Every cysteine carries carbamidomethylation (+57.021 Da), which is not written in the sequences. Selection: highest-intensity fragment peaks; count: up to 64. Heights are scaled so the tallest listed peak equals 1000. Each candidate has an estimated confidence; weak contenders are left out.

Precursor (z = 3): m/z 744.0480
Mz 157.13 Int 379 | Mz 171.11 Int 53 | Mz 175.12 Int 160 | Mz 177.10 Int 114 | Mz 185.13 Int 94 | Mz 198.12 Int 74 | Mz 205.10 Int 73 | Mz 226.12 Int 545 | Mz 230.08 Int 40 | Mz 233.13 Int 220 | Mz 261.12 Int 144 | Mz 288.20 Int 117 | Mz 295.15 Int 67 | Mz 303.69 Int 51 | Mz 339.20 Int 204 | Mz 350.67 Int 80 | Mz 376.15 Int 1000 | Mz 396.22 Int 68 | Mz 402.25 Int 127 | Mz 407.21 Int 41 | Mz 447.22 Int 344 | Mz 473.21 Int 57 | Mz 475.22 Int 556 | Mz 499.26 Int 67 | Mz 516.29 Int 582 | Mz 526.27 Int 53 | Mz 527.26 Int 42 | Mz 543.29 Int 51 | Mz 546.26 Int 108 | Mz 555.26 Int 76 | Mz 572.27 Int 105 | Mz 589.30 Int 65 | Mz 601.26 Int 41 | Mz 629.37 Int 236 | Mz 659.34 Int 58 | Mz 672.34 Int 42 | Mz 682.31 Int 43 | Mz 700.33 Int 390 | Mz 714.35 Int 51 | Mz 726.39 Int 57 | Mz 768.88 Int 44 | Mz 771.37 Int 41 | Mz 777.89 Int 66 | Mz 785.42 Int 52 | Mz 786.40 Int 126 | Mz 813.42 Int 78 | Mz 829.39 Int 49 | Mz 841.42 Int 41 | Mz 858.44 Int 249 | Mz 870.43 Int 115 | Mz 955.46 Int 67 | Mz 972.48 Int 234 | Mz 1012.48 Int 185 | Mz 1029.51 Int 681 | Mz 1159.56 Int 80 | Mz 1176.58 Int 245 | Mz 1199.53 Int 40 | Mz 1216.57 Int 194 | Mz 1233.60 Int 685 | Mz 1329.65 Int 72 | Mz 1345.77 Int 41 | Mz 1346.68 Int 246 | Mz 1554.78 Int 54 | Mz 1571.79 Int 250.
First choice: AIPYDVPQIGFGNDNINNLR
Estimated confidence: near certain, 99%
Alternatives: none
PTMs: none
Formula: C99H152N28O31
Calculated mass: 2229.1178 Da
Mass error: +1.9 ppm
Backbone bonds with an ion: 13 of 19
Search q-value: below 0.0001
Organism: Streptococcus mutans
Fragment annotation:
157.13: a(2)
171.11: internal IG
175.12: y(1)
177.10: internal GF-CO
185.13: b(2)
198.12: internal PQ-CO
205.10: internal GF
226.12: internal PQ
230.08: internal ND
233.13: internal PY-CO
261.12: internal PY
288.20: y(2)
339.20: internal PQI
376.15: internal PYD
396.22: internal PQIG
402.25: y(3)
475.22: internal PYDV
499.26: y(4)-NH3
516.29: y(4)
543.29: internal PQIGF
572.27: internal PYDVP
629.37: y(5)
659.34: b(6)
700.33: internal PYDVPQ
726.39: y(6)-NH3
777.89: y(14)-NH3^2
786.40: y(14)^2
841.42: y(7)-NH3
858.44: y(7)
955.46: y(8)-NH3
972.48: y(8)
1012.48: y(9)-NH3
1029.51: y(9)
1159.56: y(10)-NH3
1176.58: y(10)
1216.57: y(11)-NH3
1233.60: y(11)
1329.65: y(12)-NH3
1346.68: y(12)
1571.79: y(14)

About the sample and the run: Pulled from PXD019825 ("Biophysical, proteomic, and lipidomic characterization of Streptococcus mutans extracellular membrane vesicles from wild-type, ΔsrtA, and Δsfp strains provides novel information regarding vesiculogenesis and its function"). Derived from Streptococcus mutans serotype C. The protease here was trypsin. What were the spectra measured on? Q Exactive HF.